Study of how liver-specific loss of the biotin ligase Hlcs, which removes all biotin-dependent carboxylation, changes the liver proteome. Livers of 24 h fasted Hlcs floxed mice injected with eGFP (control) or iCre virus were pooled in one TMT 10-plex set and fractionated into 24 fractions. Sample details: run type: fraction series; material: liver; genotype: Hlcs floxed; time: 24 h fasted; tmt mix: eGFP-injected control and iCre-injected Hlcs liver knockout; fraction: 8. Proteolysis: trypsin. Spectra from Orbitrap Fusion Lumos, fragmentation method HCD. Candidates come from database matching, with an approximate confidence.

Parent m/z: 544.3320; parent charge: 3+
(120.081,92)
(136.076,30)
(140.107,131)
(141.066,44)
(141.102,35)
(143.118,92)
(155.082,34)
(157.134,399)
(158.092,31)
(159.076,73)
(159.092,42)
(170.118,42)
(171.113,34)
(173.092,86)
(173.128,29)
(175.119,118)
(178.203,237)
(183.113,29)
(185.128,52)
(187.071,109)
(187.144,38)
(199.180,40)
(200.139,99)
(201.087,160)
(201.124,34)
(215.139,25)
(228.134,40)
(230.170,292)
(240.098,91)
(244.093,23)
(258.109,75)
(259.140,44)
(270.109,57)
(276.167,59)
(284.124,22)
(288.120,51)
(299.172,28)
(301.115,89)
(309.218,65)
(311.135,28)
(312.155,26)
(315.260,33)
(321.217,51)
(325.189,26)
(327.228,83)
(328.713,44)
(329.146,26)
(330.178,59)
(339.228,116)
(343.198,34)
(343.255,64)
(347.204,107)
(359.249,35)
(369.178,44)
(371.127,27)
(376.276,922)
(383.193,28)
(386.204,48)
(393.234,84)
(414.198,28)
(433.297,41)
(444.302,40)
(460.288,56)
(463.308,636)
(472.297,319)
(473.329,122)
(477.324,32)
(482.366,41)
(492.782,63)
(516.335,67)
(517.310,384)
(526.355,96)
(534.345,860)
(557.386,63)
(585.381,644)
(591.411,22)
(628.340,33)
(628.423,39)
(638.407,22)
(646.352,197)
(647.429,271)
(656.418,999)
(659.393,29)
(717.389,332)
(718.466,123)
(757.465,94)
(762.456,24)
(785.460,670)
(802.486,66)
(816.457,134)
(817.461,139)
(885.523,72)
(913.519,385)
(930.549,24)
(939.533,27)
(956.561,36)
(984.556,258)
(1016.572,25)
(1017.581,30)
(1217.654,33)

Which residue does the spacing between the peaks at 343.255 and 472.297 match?
The difference is 129.042, which corresponds to glutamate (E), residue mass 129.043.

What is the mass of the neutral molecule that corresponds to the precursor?
Take the m/z, subtract 1.00728, multiply what remains by 3, and you get 1629.974 Da.

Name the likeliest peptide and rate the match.
1. [TMT6plex]-LELAEQALASK[TMT6plex] (99%)

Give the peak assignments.
  376.276 y1
  463.308 y2
  534.345 y3
  647.429 y4
  718.466 y5
  343.255 b1
  472.297 b2
  585.381 b3
  656.418 b4
  785.460 b5
  913.519 b6
  984.556 b7
  359.249 y1-17
  516.335 y3-18
  638.407 b4-18
  315.260 a1
  444.302 a2
  557.386 a3
  628.423 a4
  757.465 a5
  885.523 a6
  956.561 a7
  141.066 int(AS-18)
  157.134 int(LA-28)
  159.076 int(AS)
  173.092 int(AE-28)
  185.128 int(LA)
  201.087 int(AE)
  240.098 int(EQ-18)
  258.109 int(EQ)
  311.135 int(AEQ-18)
  329.146 int(AEQ)
  343.198 int(ALAS)
  230.170 whole tag

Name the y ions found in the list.
y1, y2, y3, y4 and y5.

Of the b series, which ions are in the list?
b1, b2, b3, b4, b5, b6 and b7.